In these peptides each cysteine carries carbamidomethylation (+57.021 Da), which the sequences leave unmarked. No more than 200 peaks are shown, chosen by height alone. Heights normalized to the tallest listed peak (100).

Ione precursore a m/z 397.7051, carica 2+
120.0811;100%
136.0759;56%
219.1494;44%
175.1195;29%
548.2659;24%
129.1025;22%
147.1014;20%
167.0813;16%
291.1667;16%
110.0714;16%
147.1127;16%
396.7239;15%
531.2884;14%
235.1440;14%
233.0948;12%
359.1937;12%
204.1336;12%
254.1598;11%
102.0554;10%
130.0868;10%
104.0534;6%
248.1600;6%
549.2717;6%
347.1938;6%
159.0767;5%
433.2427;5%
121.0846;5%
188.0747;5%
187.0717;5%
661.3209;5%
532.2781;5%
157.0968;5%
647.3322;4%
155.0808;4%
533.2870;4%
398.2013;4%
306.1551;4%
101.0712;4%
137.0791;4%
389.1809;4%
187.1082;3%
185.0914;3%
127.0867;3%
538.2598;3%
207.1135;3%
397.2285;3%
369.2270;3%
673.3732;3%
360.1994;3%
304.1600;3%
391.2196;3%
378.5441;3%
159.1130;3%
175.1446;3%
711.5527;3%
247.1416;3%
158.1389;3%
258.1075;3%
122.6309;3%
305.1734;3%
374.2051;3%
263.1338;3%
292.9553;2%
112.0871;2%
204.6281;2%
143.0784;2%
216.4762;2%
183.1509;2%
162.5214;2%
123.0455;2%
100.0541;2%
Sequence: FVDAASGK (0.99)
Formula: C35H55N9O12 | Calculated monoisotopic mass: 793.3970 Da | Mass error: -1.7 ppm | Observed mass: 793.396 Da
Fragment assignments: 120.0811 = imm. F | 121.0846 = imm. F+i | 129.1025 = y1-18 | 130.0868 = y1-17 | 147.1127 = y1 | 187.1082 = y2-17 | 204.1336 = y2 | 219.1494 = a2 | 247.1416 = b2 | 258.1075 = DAA internal | 291.1667 = y3 | 433.2427 = y5 | 548.2659 = y6 | 549.2717 = y6+i | 647.3322 = y7

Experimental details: This one is from Oryza sativa. Sample conditions: material: etiolated seedlings; treatment: ethylene; dose: 10 μL/L; time: 8 h ethylene, 2-day-old seedlings; extract: GFP-Trap immunoprecipitation. Protein digestion was performed with trypsin. Tandem mass spectra were obtained on Q Exactive.